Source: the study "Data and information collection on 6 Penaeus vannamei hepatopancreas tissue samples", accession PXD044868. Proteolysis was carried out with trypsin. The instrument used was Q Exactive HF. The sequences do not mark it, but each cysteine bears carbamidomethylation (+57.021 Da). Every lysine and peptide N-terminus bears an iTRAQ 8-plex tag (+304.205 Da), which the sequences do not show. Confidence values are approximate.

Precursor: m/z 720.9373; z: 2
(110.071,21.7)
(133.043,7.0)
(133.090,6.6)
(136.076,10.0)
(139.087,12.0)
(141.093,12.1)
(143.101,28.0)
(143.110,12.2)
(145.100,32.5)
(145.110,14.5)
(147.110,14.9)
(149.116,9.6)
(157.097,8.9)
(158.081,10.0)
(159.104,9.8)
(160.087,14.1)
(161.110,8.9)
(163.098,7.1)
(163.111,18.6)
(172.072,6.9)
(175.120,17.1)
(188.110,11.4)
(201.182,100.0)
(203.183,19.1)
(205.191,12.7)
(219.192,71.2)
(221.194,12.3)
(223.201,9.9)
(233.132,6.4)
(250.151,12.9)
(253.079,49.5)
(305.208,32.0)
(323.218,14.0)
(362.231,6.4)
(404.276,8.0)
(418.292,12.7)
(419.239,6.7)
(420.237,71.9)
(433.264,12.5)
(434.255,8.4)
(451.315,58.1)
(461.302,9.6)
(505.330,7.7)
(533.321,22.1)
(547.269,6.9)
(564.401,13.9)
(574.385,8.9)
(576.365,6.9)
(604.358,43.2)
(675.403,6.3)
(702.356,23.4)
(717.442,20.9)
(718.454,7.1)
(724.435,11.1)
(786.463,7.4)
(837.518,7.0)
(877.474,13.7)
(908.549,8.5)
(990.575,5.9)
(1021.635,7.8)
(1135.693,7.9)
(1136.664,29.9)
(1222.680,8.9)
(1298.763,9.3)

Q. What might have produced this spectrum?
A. DLAICIK
Reliability: confident, 99%
Lower-ranked matches: none

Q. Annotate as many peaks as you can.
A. b(1) = 420.237 | y(1) = 451.315 | b(3) = 604.358 | b(2) = 533.321 | b(4) = 717.442 | y(2) = 564.401 | b(5) = 877.474 | y(3) = 724.435 | y(5) = 908.549 | y(6) = 1021.635 | a(2) = 505.330 | y(4) = 837.518 | imm C(cam) = 133.043 | a(3) = 576.365

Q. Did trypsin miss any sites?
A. None were missed.

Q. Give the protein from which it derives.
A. isocitrate dehydrogenase (NADP(+)) (C7M84_010014, A0A3R7M382), residues 284 to 290.

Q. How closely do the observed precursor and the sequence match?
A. A theoretical m/z of 720.9388 puts the error at -2.1 ppm.

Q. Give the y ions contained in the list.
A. y1, y2, y3, y4, y5 and y6.